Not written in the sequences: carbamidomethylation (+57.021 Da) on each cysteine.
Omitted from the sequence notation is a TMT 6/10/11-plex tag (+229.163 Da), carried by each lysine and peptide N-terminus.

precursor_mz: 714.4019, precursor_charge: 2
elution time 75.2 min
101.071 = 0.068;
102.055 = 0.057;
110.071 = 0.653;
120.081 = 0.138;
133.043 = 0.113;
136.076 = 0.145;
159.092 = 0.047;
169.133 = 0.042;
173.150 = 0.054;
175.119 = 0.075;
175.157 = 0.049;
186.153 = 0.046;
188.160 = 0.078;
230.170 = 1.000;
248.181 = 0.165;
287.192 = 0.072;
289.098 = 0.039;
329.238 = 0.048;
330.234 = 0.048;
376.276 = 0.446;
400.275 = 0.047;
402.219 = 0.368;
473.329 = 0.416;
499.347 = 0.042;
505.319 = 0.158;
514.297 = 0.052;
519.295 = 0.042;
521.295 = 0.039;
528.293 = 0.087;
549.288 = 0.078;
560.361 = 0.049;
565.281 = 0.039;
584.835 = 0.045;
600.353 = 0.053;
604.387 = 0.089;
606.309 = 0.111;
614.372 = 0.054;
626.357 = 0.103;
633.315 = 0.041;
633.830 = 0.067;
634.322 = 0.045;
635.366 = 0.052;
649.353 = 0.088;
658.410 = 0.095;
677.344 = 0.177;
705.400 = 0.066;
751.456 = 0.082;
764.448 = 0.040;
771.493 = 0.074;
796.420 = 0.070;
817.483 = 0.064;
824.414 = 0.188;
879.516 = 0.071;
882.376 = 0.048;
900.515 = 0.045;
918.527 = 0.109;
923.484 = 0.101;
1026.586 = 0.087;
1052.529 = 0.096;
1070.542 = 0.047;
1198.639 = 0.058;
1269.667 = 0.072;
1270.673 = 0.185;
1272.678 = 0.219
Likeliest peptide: GDFGAFVEK [firm]
Mods: only the fixed ones
Formula: C61[13C]8H104N12[15N]2O18
Cleavages seen: 8 of 8
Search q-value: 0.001
Source protein: Albumin (ALB, P49822)
Location: 573-581
Neutral mass: 1426.789 Da
Termini: one end was not made by the enzyme
Stretches of unproven order: none
Fragment annotation: 230.170: tag ion; 376.276: y1; 402.219: b2; 824.414: b6; 677.344: b5; 505.319: y2; 120.081: imm. F; 606.309: b4; 923.484: b7; 1052.529: b8; 604.387: y3; 649.353: a5; 1026.586: y7; 751.456: y4; 549.288: b3; 287.192: b1; 879.516: y6; 796.420: a6; 705.400: precursor-H2O++; 102.055: imm. E; 521.295: a3

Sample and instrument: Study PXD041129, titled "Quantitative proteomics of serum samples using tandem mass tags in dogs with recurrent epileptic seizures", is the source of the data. The sample analysed here came from Canis lupus. The sample: material: serum. The proteins underwent trypsin digestion. Instrument used: Q Exactive.